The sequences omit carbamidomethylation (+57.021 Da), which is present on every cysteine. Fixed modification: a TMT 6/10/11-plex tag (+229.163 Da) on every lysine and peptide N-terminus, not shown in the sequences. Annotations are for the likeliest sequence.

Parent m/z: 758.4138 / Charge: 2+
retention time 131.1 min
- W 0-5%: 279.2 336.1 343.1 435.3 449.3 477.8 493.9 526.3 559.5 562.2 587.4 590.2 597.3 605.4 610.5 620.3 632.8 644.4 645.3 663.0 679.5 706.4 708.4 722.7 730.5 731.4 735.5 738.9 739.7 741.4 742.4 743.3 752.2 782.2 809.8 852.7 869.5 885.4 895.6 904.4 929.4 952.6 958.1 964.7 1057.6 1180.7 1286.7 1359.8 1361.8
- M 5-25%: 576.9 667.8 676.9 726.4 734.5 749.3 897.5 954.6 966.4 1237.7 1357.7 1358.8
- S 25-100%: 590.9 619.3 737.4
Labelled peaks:
- 279.2: y2+ +PY
- 336.1: y3+ +G
- 562.2: y5+ +PE
- 619.3: y6+ +G
- 587.4: b1+ +K
- 734.5: b2+ +F
- 897.5: b3+ +Y
- 954.6: b4+ +G
- 477.8: b4++
- 526.3: b5++ +P
- 1180.7: b6+ +E
- 590.9: b6++
- 1237.7: b7+ +G
- 706.4: a2+
- 869.5: a3+
- 749.3: p-H2O++
- 620.3: y6+ M+1
Call: KFYGPEGPY (confidence 99%)
PTMs: only the fixed ones | Monoisotopic mass: 1514.8175 Da | Error: -2.9 ppm | Share of listed intensity explained: 39% | Termini: one end was not made by the enzyme

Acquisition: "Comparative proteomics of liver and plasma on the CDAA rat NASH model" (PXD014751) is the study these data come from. The analysed material came from Rattus norvegicus. Sample conditions: strain: Han Wistar (RjHan:WI); time: 12 weeks on diet; diet: CDAA and CSAA animals mixed in one TMT plex. Protease for the digest: trypsin. Data were collected with CID fragmentation on Orbitrap Fusion Lumos. MS2 resolution: low (0.5 m/z tolerance).